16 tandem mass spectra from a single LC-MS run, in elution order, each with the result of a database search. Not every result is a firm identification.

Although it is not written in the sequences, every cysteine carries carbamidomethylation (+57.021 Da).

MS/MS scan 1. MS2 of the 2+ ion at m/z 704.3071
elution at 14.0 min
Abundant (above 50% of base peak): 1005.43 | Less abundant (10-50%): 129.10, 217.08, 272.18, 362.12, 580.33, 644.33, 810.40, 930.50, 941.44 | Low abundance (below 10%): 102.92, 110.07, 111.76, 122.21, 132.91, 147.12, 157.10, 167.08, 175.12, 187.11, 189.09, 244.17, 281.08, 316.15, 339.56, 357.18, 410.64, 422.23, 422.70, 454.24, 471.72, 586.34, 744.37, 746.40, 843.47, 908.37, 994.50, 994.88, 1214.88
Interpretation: TDVSPPS(ph)PQM(ox)PR
Probability correct: 0.90
Modifications: phosphorylation on S7 and oxidation on M10 | Calculated mass: 1406.5901 Da | Species: Mus musculus | Observed mass: 1406.600 Da
Fragment assignments:
175.12 y1
189.09 a2
217.08 b2
272.18 y2
316.15 b3
357.18 y6-H3PO4++
362.12 internal PPS(ph)
454.24 y8-H3PO4++
644.33 y5
810.40 y7-H3PO4
908.37 y7
994.50 y9-H3PO4
1005.43 y8

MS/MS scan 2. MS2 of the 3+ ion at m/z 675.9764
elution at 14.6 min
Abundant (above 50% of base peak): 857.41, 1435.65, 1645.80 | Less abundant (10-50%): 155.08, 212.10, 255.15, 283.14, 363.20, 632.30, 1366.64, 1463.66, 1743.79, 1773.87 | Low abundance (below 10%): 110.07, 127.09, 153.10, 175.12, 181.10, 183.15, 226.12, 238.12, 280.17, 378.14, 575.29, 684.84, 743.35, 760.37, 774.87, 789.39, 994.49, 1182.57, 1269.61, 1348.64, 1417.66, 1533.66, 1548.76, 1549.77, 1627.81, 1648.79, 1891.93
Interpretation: GPGAPIS(ph)PSTSHPQGPDSTR
Probability correct: 0.90
Other possibilities: GPGAPISPS(ph)TSHPQGPDSTR (0.05)
The site of the modification is ambiguous.
Modifications: phosphorylation on S7 | Calculated mass: 2024.8953 Da | Observed mass: 2024.907 Da
Fragment assignments (first sequence):
110.07 imm(H)
127.09 a2
155.08 b2
175.12 y1
212.10 b3
226.12 internal PQ
255.15 a4
283.14 b4
363.20 y3
378.14 internal PIS(ph)
632.30 y6
760.37 y7
774.87 y15-H3PO4++
857.41 y8
994.49 y9
1182.57 y11
1348.64 y13-H2O
1366.64 y13
1435.65 y14-H3PO4
1533.66 y14
1548.76 y15-H3PO4
1645.80 y16-H3PO4
1743.79 y16
1773.87 y18-H3PO4

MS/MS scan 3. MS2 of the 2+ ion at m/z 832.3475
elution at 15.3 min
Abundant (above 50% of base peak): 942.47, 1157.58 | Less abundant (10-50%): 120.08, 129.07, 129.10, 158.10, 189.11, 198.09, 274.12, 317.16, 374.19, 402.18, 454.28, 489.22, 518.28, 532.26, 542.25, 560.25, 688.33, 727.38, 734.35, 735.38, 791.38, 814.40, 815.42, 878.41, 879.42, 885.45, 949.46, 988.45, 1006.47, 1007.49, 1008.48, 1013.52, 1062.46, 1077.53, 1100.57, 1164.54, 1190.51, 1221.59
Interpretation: GAS(ph)FGSAGASGSEPVM(ox)R
Probability correct: 0.95
Modifications: phosphorylation on S3 and oxidation on M16 | Calculated mass: 1662.6709 Da | Species: Mus musculus | Observed mass: 1662.680 Da
Fragment assignments:
120.08 imm(F)
129.07 b2
198.09 b3-H3PO4
402.18 b5-H3PO4
454.28 y4-CH4SO
518.28 y4
560.25 b7-H3PO4
734.35 y6
791.38 y7
814.40 y8-CH4SO
878.41 y8
942.47 y10-CH4SO
988.45 y10-H2O
1006.47 y10
1164.54 y12

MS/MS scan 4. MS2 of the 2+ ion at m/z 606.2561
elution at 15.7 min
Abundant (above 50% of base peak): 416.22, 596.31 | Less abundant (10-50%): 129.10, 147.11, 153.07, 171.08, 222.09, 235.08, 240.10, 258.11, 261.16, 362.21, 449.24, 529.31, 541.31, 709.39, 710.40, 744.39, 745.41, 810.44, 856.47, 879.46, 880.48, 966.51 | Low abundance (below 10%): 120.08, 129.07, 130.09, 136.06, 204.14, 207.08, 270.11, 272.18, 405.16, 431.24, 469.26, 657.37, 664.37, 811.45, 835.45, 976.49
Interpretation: M(ox)SS(ph)TIFSTGGK
Probability correct: 0.95
Modifications: oxidation on M1 and phosphorylation on S3 | Calculated mass: 1210.4941 Da | Species: Mus musculus | Observed mass: 1210.498 Da
Fragment assignments:
120.08 imm(F)
129.10 y1-H2O
130.09 y1-NH3
147.11 y1
171.08 b2-CH4SO
204.14 y2
235.08 b2
261.16 y3
362.21 y4
449.24 y5
596.31 y6
709.39 y7
810.44 y8
879.46 y9-H3PO4

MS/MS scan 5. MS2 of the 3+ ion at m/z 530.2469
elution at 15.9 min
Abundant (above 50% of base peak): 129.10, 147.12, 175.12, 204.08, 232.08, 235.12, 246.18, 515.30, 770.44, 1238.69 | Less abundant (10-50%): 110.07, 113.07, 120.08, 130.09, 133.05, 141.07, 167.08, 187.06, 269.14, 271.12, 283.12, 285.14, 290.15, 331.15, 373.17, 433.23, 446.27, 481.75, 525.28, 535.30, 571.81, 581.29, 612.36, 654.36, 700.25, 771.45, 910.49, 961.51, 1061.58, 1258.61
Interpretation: CAVPHSS(ph)PNLAEVK
Probability correct: 0.75
Other possibilities: CAVPHS(ph)SPNLAEVK (0.15)
The site of the modification is ambiguous.
Species: Mus musculus | Observed mass: 1587.719 Da
Fragment assignments (first sequence):
110.07 imm(H)
129.10 y1-H2O
130.09 y1-NH3
133.05 a1
147.12 y1
204.08 a2
232.08 b2
246.18 y2
331.15 b3
446.27 y4
700.25 internal PHSS(ph)PN
770.44 y7
1258.61 y11

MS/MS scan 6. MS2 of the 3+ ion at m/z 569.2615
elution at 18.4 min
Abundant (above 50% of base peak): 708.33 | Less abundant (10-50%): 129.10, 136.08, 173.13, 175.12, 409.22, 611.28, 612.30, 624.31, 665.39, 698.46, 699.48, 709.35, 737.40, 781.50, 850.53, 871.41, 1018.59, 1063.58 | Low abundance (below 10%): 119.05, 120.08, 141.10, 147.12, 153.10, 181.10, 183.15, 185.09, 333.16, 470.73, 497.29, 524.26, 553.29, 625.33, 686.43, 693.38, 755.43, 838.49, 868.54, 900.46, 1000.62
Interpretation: ERPTS(ph)AIYPSDSFR
Probability correct: 0.60
Other possibilities: ERPT(ph)SAIYPSDSFR (0.25)
The site of the modification is ambiguous.
Species: Mus musculus | Observed mass: 1704.763 Da
Fragment assignments (first sequence):
120.08 imm(F)
136.08 imm(Y)
175.12 y1
185.09 internal PS
409.22 y3
611.28 y5
624.31 b6-H3PO4
708.33 y6
737.40 b7-H3PO4
900.46 b8-H3PO4

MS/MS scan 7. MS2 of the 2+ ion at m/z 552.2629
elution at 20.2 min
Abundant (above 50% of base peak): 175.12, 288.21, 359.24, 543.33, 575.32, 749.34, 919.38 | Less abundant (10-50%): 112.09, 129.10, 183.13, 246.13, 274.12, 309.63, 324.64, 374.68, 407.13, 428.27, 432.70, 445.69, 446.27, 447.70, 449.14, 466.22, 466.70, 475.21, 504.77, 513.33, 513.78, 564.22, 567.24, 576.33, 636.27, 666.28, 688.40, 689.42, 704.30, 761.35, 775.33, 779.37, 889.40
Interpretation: TS(ph)FLEGTLR
Probability correct: 0.60
Other possibilities: T(ph)SFLEGTLR (0.40)
The site of the modification is ambiguous.
Species: Mus musculus | Observed mass: 1102.511 Da
Fragment assignments (first sequence):
112.09 imm(R-NH3)
175.12 y1
288.21 y2
446.27 y4
575.32 y5
688.40 y6

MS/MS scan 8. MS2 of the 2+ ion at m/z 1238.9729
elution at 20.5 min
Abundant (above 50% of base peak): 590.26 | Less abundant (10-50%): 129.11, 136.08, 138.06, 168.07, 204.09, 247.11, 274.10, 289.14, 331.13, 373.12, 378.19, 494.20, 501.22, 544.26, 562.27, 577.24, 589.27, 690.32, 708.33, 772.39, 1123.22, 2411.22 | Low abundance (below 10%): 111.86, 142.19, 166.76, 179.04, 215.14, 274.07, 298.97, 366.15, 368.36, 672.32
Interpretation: GGDYTLTPGSQS(ph)SEM(ox)S(ph)LPDCKA
Probability correct: 0.10
Other possibilities: GGDYTLTPGS(ph)QSSEM(ox)S(ph)LPDCKA (0.10); GGDYTLTPGSQSS(ph)EM(ox)S(ph)LPDCKA (0.10); GGDYTLTPGSQS(ph)S(ph)EM(ox)SLPDCKA (0.05)
The site of the modification is ambiguous.
Observed mass: 2475.931 Da
Fragment assignments (first sequence):
136.08 imm(Y)
589.27 b6-H2O
590.26 y5
690.32 b7-H2O
708.33 b7

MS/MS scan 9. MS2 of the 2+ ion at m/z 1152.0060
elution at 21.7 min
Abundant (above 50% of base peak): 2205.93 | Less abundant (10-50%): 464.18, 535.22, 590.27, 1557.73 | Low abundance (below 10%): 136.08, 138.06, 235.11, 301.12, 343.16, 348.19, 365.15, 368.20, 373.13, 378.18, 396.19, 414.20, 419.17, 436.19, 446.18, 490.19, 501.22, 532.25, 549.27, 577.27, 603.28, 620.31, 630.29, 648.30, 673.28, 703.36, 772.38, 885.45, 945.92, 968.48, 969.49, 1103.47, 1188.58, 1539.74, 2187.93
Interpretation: GGDYALAPGSQTSDLS(ph)LPDCKA
Probability correct: 0.85
Modifications: phosphorylation on S16 | Calculated mass: 2301.9825 Da | Species: Mus musculus | Observed mass: 2301.997 Da
Fragment assignments:
136.08 imm(Y)
348.19 internal YAL
378.18 y3
436.19 a5
464.18 b5
501.22 internal PDCK
549.27 a6
577.27 b6
590.27 y5
620.31 a7
630.29 b7-H2O
648.30 b7
885.45 y8-H3PO4
1557.73 y15-H3PO4

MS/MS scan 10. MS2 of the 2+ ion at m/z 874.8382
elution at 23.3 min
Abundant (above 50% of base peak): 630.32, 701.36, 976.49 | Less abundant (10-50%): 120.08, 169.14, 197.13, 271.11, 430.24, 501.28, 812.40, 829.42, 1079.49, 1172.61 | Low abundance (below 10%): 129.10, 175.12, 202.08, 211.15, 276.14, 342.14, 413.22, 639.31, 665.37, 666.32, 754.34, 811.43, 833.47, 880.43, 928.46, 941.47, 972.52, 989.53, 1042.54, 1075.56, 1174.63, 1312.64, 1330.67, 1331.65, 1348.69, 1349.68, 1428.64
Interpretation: (ac)-M(ox)S(ph)PTDPLDDEDTFK
Probability correct: 0.35
Other possibilities: (ac)-M(ox)SPT(ph)DPLDDEDTFK (0.20)
The site of the modification is ambiguous.
Observed mass: 1747.662 Da
Fragment assignments (first sequence):
120.08 imm(F)
754.34 y6
1079.49 y9

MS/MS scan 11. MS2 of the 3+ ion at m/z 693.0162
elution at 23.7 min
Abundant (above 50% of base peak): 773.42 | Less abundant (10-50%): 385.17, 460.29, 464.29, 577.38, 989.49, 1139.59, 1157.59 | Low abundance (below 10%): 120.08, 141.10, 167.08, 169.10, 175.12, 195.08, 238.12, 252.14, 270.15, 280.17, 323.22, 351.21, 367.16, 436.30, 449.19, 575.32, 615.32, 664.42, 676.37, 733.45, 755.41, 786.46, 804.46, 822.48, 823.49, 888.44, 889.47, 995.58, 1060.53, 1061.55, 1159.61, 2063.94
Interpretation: AS(ph)PLLLSSAPATDPTDAITR
Probability correct: 0.99
Modifications: phosphorylation on S2 | Calculated mass: 2076.0140 Da | Species: Mus musculus | Observed mass: 2076.027 Da
Fragment assignments:
141.10 internal AP-CO
169.10 internal AP
175.12 y1
238.12 b3-H3PO4
351.21 b4-H3PO4
385.17 internal PATD
460.29 y4
464.29 b5-H3PO4
575.32 y5
577.38 b6-H3PO4
664.42 b7-H3PO4
676.37 y6
755.41 y7-H2O
773.42 y7
822.48 b9-H3PO4
888.44 y8
989.49 y9
1060.53 y10
1139.59 y11-H2O
1157.59 y11

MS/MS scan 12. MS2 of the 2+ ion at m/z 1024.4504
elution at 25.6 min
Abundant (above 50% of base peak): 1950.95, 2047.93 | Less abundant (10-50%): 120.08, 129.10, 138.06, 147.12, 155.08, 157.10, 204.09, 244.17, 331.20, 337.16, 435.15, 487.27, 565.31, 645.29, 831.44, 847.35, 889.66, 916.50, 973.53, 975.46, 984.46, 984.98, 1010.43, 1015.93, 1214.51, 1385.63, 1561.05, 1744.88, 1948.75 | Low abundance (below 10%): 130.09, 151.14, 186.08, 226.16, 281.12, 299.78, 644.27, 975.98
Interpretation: (pyro)-QRS(ph)PLSDYMNLDFSSPK
Probability correct: 0.90
Modifications: cyclisation to pyroglutamate on the N-terminus and phosphorylation on S3 | Calculated mass: 2046.8758 Da | Species: Mus musculus | Observed mass: 2046.886 Da
Fragment assignments:
120.08 imm(F)
130.09 y1-NH3
147.12 y1
244.17 y2
331.20 y3
337.16 b3-H3PO4
847.35 b7
975.46 prec-H3PO4++
1015.93 prec-NH3++
1385.63 b12-H3PO4

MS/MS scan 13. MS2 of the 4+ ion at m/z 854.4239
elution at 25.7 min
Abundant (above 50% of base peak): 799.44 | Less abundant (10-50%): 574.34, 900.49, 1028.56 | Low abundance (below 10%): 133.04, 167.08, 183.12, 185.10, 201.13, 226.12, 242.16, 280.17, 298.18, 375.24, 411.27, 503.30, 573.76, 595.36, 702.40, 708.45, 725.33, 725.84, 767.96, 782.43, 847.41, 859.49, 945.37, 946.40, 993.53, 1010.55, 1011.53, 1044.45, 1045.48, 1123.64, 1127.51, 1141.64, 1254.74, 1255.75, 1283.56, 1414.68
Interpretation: VDS(ph)PSHELVTSSLCSPSPSLLLQTPQAQSLR
Probability correct: 0.70
Other possibilities: VDSPS(ph)HELVTSSLCSPSPSLLLQTPQAQSLR (0.15)
The site of the modification is ambiguous.
Species: Mus musculus | Observed mass: 3413.666 Da
Fragment assignments (first sequence):
133.04 imm(C(cam))
201.13 internal VT
375.24 y3
503.30 y4
574.34 y5
702.40 y6
782.43 y7-NH3
799.44 y7
847.41 b8-H3PO4
859.49 y16-H2O++
900.49 y8
945.37 b8
1010.55 y9-H2O
1011.53 y9-NH3
1028.56 y9
1044.45 b9
1123.64 y10-H2O
1141.64 y10
1254.74 y11

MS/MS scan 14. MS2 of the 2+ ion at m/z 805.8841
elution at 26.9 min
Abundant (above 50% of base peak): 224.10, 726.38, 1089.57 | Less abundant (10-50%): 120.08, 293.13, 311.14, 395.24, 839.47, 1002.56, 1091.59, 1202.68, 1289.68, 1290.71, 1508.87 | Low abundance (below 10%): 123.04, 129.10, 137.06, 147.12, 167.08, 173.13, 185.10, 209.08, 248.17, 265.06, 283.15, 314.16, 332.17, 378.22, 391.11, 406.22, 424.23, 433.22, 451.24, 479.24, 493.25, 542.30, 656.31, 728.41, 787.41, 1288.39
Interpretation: S(ph)PGSISYLPSFFTK
Probability correct: 0.99
Modifications: phosphorylation on S1 | Calculated mass: 1609.7429 Da | Species: Mus musculus | Observed mass: 1609.754 Da
Fragment assignments:
120.08 imm(F)
147.12 y1
167.08 b2-H3PO4
224.10 b3-H3PO4
311.14 b4-H3PO4
391.11 b4-H2O
424.23 b5-H3PO4
493.25 y8-NH3++
542.30 y4
726.38 y6
787.41 b8-H3PO4
839.47 y7
1089.57 y9
1289.68 y11

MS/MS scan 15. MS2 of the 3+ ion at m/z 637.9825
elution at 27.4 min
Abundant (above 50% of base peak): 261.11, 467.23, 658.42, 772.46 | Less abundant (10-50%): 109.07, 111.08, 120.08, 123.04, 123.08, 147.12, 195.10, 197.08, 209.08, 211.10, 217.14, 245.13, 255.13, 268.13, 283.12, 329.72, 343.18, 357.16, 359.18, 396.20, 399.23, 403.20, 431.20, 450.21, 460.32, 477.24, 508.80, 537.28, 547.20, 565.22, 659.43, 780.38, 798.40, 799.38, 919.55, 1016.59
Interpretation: S(ph)PTQAPFSPFNPTSLIK
Probability correct: 0.85
Modifications: phosphorylation on S1 | Calculated mass: 1910.9179 Da | Species: Mus musculus | Observed mass: 1910.926 Da
Fragment assignments:
120.08 imm(F)
147.12 y1
268.13 b3-H3PO4
329.72 y6++
359.18 internal PFN
396.20 b4-H3PO4
403.20 internal APFS
460.32 y4
467.23 b5-H3PO4
508.80 y9++
547.20 b5-H2O
565.22 b5
658.42 y6
798.40 b8-H3PO4
919.55 y8
1016.59 y9

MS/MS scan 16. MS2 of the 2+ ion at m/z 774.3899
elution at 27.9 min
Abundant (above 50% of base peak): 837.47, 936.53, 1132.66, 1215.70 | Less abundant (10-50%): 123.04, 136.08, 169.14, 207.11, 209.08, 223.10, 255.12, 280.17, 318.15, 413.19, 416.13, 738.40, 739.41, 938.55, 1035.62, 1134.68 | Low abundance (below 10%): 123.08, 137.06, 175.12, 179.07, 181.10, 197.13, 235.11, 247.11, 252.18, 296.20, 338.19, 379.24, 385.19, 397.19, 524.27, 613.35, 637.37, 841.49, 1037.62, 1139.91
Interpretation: AYT(ph)PVVVTLWYR
Probability correct: 0.99
Modifications: phosphorylation on T3 | Calculated mass: 1546.7585 Da | Species: Mus musculus | Observed mass: 1546.765 Da
Fragment assignments:
136.08 imm(Y)
175.12 y1
207.11 a2
235.11 b2
338.19 y2
738.40 y5
837.47 y6
936.53 y7
1132.66 y9
1215.70 y10-H3PO4

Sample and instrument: The sample was prepared from Mus musculus. Sample conditions: strain: D10.G4.1 T cell line; material: CD4+ T cells; time: 10 min; medium: RPMI 1640 with 10% fetal bovine serum and IL-2; extract: Fe-NTA phosphopeptide enrichment of tryptic digest. Proteolysis was carried out with trypsin. Instrument of acquisition: Q Exactive HF.